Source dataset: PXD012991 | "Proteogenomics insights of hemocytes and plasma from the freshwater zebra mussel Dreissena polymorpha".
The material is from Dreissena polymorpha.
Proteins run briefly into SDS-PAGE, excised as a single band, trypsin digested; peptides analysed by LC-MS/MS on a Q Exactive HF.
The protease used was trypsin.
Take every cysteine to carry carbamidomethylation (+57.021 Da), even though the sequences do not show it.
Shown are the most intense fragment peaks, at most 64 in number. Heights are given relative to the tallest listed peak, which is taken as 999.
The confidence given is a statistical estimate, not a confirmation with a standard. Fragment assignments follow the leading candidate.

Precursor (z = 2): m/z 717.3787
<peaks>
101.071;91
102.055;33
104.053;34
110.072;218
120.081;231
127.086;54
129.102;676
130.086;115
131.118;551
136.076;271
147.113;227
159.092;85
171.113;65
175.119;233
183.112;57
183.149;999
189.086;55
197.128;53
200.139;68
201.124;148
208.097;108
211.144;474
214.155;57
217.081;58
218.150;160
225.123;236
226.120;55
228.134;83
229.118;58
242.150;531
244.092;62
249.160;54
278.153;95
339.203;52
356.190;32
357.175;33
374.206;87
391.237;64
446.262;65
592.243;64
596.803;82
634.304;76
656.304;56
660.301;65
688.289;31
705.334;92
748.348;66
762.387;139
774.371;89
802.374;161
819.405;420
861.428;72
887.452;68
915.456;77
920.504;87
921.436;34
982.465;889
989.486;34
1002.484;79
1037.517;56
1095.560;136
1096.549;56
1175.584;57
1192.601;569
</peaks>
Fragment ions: 147.113 y_1, 278.153 y_2, 391.237 y_3, 762.387 y_7, 819.405 y_8, 982.465 y_9, 1095.560 y_10, 1192.601 y_11, 596.803 y_11++, 242.150 b_2, 339.203 b_3, 129.102 y_1-H2O, 130.086 y_1-NH3, 802.374 y_8-NH3, 1175.584 y_11-NH3, 225.123 b_2-NH3, 214.155 a_2, 183.149 internal PI-CO, 211.144 internal PI, 226.120 internal QP, 244.092 internal NE, 357.175 internal NEI, 374.206 internal PIY, 101.071 Q immonium, 102.055 E immonium, 104.053 M immonium, 136.076 Y immonium
Proposed sequence: LQPIYGGANEIMK
Match confidence: 0.99
PTMs: none; Chemical formula: C64H104N16O19S; Calculated mass: 1432.7384 Da; Error: +3.1 ppm; Explained intensity: 65%; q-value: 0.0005; Source protein: Long-chain specific acyl-CoA dehydrogenase, mitochondrial (DPMN_077922, A0A9D3YPJ5); Protein's organism: Dreissena polymorpha